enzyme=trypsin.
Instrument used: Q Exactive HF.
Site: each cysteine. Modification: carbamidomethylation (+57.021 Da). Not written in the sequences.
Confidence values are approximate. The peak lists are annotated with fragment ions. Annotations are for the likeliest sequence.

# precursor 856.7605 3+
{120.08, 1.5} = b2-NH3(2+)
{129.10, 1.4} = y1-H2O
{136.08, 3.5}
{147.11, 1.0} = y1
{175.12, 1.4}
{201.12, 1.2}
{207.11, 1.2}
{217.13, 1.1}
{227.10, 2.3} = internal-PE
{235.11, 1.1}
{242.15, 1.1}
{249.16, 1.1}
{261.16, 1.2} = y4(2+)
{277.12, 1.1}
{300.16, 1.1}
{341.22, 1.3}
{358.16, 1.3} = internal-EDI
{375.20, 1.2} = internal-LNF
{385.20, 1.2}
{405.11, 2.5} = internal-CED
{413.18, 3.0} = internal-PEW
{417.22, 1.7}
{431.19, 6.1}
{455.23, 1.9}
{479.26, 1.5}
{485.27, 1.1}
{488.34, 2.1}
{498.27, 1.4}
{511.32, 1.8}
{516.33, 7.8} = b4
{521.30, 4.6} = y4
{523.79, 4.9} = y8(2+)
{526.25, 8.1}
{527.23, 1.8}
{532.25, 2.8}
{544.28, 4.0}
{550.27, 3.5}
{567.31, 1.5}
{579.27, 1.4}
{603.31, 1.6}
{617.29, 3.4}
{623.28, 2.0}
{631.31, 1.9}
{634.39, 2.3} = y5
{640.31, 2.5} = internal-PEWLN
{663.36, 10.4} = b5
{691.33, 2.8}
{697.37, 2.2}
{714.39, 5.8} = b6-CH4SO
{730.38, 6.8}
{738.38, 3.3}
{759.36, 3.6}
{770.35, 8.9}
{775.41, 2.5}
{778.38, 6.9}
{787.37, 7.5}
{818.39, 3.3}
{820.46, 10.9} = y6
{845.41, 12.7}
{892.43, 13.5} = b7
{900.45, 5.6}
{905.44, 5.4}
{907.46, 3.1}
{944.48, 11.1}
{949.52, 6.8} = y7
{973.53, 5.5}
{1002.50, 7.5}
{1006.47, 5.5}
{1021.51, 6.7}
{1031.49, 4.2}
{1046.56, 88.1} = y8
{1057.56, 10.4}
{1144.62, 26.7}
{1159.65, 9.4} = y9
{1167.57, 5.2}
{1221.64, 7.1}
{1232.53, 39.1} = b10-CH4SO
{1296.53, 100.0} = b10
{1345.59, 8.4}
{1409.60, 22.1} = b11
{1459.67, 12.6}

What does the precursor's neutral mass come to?
2567.260 Da, which is the difference m/z − 1.00728 multiplied by 3.

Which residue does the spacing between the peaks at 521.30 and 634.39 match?
They sit 113.09 apart, and that matches leucine or isoleucine (L/I) (residue mass 113.08).

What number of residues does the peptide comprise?
It contains 20 residues.

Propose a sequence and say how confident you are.
RVFIM[Oxidation]DNCEDIIPEWLNFIK [very high]